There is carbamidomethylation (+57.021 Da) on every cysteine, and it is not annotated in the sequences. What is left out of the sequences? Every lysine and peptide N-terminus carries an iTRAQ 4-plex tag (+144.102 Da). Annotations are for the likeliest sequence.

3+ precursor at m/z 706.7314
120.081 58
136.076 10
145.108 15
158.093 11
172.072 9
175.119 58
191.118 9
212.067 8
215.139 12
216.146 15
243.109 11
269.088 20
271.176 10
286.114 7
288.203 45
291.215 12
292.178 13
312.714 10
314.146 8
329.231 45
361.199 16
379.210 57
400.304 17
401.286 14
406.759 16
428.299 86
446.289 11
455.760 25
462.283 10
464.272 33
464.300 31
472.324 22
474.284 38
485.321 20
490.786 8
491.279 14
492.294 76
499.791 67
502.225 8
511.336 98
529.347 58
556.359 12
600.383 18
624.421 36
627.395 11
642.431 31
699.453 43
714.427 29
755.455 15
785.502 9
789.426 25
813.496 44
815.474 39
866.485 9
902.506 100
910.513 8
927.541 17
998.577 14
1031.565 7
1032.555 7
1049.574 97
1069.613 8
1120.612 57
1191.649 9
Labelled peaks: 120.081: immonium F; 145.108: intact tag; 158.093: y1-NH3; 172.072: internal GN; 175.119: y1; 215.139: internal TL; 216.146: b1; 243.109: internal NQ; 271.176: y2-NH3; 286.114: internal GNN; 288.203: y2; 314.146: internal NQA; 329.231: b2; 400.304: a3; 401.286: y3; 428.299: b3; 472.324: y4; 511.336: b4-H2O; 529.347: b4; 600.383: y5; 624.421: b5-H2O; 642.431: b5; 699.453: b6; 714.427: y6; 785.502: a7; 813.496: b7; 815.474: y7; 902.506: y8; 910.513: b8-NH3; 927.541: b8; 998.577: b9; 1031.565: y9-H2O; 1032.555: y9-NH3; 1049.574: y9; 1069.613: b10; 1120.612: y10; 1191.649: y11
Suggested sequence: ALVTLGNNAAFSTNQAIIR
Confidence in the match: very strong
Other candidates: none in contention
Modified residues: only the fixed ones
Molecular formula: C90[13C]3H156N27[15N]O28
Error: +0.4 ppm
Cleavages seen: 18 of 18
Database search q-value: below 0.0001
Protein match: Armadillo repeat-containing protein 10 (Armc10, Q9D0L7)
Location: 80-98
Species: Mus musculus
Order taken from the database: none

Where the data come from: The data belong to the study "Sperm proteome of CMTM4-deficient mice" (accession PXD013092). In terms of species, the sample is from Mus musculus. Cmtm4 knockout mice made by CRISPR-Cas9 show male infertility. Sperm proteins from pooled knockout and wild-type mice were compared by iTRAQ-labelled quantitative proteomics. The sample was digested using trypsin. Source instrument: Q Exactive.